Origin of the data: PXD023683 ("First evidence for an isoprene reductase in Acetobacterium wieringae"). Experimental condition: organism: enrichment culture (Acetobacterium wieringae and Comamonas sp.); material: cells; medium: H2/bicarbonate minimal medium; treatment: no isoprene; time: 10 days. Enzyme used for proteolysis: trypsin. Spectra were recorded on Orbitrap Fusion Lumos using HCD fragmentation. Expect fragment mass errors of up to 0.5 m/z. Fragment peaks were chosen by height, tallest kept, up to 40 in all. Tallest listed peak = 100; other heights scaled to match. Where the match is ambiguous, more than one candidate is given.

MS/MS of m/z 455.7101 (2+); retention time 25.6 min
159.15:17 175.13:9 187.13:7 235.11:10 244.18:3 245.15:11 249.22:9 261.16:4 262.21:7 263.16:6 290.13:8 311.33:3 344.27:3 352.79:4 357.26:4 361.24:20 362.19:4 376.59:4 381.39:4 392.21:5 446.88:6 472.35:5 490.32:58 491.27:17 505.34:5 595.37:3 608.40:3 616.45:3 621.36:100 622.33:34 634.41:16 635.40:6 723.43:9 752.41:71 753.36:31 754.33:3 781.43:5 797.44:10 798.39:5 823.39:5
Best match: SAMMEVSR (high)
PTMs: none; Calculated monoisotopic mass: 909.4048 Da; Backbone bonds with an ion: 6 of 7; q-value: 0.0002; Order not shown by the fragments: V6-S7
Peak labels: b2 (159.15), y1 (175.13), y2-H2O (244.18), y2-NH3 (245.15), b3 (290.13), y5 2+ (311.33), y3-NH3 (344.27), y3 (361.24), y3 isotope (362.19), precursor-H2O 2+ (446.88), y4-H2O (472.35), y4 (490.32), y4 isotope (491.27), y5 (621.36), y5 isotope (622.33), y6 (752.41), y6 isotope (753.36), y7 (823.39)